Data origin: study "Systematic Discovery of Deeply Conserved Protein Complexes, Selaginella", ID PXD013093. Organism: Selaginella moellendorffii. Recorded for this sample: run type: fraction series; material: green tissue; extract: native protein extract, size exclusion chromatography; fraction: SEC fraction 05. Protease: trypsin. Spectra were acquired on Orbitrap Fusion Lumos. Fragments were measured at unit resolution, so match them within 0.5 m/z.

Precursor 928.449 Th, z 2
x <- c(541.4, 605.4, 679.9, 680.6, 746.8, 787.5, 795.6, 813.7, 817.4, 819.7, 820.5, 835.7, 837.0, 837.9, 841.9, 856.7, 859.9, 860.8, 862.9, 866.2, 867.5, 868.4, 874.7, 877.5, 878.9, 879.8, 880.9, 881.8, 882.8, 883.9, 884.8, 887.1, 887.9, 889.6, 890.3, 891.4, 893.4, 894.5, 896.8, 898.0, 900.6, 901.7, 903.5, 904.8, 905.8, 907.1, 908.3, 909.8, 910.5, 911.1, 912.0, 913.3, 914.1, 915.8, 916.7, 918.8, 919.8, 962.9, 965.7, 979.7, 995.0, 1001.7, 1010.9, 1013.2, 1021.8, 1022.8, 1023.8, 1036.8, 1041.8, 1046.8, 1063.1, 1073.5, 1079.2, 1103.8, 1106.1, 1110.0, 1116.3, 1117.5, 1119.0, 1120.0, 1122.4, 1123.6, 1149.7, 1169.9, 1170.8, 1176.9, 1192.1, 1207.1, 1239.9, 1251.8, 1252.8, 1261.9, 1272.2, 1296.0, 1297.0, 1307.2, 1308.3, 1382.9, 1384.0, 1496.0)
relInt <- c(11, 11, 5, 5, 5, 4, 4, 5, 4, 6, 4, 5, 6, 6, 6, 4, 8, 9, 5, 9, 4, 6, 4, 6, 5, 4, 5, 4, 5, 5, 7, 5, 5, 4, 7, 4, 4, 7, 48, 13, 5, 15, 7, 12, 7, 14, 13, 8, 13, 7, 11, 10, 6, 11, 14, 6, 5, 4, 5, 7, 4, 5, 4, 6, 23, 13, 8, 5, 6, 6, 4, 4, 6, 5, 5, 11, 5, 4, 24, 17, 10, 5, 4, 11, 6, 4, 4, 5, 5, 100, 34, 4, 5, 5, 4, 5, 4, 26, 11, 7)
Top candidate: AM(ox)AALMPIFQFYGHDK
Est. probability: 0.85
Elemental formula: C86H126N20O22S2 | Bond coverage: 4 of 15 | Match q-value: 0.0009 | Neutral mass: 1854.883 Da
Labelled peaks: 1251.8: y10; 1252.8: y10 isotope; 1382.9: y11; 605.4: b6; 1384.0: y11 isotope; 1496.0: y12; 894.5: y7